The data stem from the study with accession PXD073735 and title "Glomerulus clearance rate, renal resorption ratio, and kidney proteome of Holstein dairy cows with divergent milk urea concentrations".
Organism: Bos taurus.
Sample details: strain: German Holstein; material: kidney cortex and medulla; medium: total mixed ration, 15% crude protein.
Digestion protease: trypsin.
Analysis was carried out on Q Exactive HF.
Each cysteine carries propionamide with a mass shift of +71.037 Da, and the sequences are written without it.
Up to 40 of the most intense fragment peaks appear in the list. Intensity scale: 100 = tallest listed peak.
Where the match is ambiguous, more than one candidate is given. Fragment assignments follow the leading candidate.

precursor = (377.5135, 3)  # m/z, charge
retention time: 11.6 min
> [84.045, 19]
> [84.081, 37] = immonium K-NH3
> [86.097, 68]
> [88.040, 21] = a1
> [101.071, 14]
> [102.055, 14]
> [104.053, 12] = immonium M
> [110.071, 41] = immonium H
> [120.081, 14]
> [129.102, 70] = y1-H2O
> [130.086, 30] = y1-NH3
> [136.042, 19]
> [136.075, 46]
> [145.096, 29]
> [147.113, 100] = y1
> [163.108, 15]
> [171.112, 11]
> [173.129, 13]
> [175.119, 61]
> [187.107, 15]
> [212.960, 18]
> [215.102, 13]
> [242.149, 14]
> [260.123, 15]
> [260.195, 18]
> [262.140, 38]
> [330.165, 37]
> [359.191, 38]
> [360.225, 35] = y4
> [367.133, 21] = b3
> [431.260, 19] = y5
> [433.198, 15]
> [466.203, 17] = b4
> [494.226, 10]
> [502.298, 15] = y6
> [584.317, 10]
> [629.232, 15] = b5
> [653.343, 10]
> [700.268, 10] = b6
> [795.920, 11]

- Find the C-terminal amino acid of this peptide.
  K (lysine).

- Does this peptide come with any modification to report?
  Yes. To be listed: dioxidation on M5.

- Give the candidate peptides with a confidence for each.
  DNHVM[Dioxidation]AAGGVK [0.90]

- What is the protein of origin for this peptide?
  Nicotinate-nucleotide pyrophosphorylase [carboxylating] (QPRT, Q3T063), residues 172 to 182.

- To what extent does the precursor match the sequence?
  Calc. m/z 377.5135, error +0.1 ppm.

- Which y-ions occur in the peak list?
  y1, y4, y5 and y6.